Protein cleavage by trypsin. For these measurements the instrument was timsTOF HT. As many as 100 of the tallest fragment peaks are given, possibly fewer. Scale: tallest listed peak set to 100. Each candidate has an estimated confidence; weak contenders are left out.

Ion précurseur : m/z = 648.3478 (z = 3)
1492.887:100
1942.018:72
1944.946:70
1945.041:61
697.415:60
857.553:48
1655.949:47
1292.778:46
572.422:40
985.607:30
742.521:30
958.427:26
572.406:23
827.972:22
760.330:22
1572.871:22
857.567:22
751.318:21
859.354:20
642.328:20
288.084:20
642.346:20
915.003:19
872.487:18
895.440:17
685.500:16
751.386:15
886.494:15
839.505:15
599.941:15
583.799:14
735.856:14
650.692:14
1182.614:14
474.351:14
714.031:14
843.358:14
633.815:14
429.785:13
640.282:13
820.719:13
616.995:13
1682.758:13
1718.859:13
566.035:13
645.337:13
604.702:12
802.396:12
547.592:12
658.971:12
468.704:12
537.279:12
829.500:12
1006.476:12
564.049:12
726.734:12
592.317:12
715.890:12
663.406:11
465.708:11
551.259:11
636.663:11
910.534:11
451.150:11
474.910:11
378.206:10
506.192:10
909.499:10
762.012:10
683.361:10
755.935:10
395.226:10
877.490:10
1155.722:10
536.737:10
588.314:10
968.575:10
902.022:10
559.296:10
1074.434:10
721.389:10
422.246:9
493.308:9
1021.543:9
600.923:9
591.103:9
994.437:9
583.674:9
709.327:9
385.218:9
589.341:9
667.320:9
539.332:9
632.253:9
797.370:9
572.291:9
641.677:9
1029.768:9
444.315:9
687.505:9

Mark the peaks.
572.406 is y5, 685.500 is y6 +I, 742.521 is y7 +G, 857.553 is y8 +D, 985.607 is y9 +Q, 493.308 is y9^2, 1155.722 is y11 +AV, 1292.778 is y12 +H, 697.415 is y13^2 +T, 1492.887 is y14 +V, 1655.949 is y15 +Y, 288.084 is b3 +DGD, 451.150 is b4 +Y, 859.354 is b8, 958.427 is b9 +V, 735.856 is b14^2, 968.575 is y9-17, 877.490 is y16-17^2, 642.346 is p-18^3

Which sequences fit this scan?
* DGDYVTHAVQDGIVVVKK (prob. 99%)

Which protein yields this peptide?
Glucose-1-phosphate adenylyltransferase (D1631_11790, A0A3M7TL03), residues 394 to 411; number of other genes with the same peptide: 1.